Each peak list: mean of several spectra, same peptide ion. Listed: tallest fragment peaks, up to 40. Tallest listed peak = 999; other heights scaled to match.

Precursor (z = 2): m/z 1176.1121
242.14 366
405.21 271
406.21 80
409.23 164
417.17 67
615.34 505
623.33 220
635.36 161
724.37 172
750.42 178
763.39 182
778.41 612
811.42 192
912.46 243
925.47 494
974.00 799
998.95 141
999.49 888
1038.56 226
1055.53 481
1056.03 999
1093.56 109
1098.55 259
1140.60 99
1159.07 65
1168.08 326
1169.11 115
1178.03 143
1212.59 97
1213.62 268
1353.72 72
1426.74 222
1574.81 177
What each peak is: 242.14 b2+ | 405.21 b3+ | 406.21 b3+ 13C | 615.34 b5+ | 623.33 y5+ | 724.37 y6+ | 750.42 a6+ | 778.41 b6+ | 811.42 y7+ | 912.46 y8+ | 925.47 b7+ | 974.00 y17++ | 999.49 y9+ | 1038.56 b8+ | 1055.53 y18++ | 1056.03 y18++ 13C | 1098.55 y10+ | 1212.59 y11+ | 1426.74 y13+
Best candidate: LQYPIYFLTNVSTSTVDYVK (prob. 0.99)
Molecular formula: C111H167N23O33
Theoretical neutral mass: 2350.2097 Da
Intensity explained: 78%
Cleavages seen: 13 of 19

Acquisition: Derived from Zea mays. Peptide fragmentation: CID.